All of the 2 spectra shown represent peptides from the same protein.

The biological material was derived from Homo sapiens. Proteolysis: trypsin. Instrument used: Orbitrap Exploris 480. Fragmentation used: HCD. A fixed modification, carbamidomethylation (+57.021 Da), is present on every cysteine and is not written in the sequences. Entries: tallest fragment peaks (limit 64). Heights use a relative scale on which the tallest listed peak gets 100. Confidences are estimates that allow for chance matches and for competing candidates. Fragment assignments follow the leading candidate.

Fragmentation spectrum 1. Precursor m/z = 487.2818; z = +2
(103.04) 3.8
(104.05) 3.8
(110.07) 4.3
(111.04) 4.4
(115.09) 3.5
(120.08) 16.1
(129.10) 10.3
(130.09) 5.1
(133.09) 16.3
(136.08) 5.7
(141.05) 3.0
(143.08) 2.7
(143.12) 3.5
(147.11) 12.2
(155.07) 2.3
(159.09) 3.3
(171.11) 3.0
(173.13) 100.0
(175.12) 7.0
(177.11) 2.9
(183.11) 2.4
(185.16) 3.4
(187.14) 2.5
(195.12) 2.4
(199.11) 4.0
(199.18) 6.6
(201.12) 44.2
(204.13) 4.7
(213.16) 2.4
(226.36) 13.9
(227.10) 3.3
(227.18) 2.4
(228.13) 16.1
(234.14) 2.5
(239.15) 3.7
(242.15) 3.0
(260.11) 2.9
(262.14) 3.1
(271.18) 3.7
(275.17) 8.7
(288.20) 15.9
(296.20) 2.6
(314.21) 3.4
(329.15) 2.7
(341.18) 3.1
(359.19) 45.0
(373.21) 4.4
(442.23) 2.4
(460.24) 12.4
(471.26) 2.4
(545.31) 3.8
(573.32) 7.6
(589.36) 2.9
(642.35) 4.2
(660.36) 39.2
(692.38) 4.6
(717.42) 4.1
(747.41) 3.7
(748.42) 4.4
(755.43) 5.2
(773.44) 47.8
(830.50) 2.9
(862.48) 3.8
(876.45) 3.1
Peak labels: 147.11 -> y1; 262.14 -> y2; 359.19 -> y3; 460.24 -> y4; 573.32 -> y5; 660.36 -> y6; 773.44 -> y7; 201.12 -> b2; 314.21 -> b3; 129.10 -> y1-H2O; 130.09 -> y1-NH3; 341.18 -> y3-H2O; 442.23 -> y4-H2O; 642.35 -> y6-H2O; 755.43 -> y7-H2O; 183.11 -> b2-H2O; 296.20 -> b3-H2O; 173.13 -> a2; 171.11 -> TP-CO internal; 199.11 -> TP internal; 199.18 -> LL-CO internal; 227.18 -> LL internal
Plausible peptides:
  SLLSLTPDK 99%

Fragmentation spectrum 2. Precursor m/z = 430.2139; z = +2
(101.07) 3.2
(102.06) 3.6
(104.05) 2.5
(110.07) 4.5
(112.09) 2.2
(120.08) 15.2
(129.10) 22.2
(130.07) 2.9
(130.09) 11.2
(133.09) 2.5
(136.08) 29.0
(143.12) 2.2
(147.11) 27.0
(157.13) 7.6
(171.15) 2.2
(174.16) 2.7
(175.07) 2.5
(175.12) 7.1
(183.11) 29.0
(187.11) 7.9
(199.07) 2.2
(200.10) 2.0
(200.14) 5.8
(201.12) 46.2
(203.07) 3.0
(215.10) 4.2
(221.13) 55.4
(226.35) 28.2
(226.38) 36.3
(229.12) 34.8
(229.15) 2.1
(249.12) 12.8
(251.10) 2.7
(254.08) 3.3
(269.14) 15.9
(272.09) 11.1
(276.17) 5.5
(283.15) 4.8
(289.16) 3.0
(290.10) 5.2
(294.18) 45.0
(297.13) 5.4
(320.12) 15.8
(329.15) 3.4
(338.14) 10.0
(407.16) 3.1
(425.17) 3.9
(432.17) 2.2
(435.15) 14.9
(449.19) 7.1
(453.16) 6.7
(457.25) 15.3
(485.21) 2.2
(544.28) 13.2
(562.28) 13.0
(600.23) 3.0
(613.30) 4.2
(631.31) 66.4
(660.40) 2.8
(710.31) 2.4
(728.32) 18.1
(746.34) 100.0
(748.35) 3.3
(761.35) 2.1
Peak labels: 147.11 -> y1; 294.18 -> y2; 457.25 -> y3; 544.28 -> y4; 631.31 -> y5; 746.34 -> y6; 229.12 -> b2; 129.10 -> y1-H2O; 130.09 -> y1-NH3; 276.17 -> y2-H2O; 613.30 -> y5-H2O; 728.32 -> y6-H2O; 201.12 -> a2; 175.07 -> SS internal; 203.07 -> DS internal; 251.10 -> SY internal; 272.09 -> DSS-H2O internal; 290.10 -> DSS internal; 320.12 -> SSY-H2O internal; 338.14 -> SSY internal; 453.16 -> DSSY internal; 485.21 -> SSYF internal; 120.08 -> immonium F; 136.08 -> immonium Y
Plausible peptides:
  LDSSYFK 99%

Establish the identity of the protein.
Protein FAM83B (FAM83B, Q5T0W9).

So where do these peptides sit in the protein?
LDSSYFK (332-338), SLLSLTPDK (777-785).

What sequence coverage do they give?
16 of 1011 residues; coverage 2%.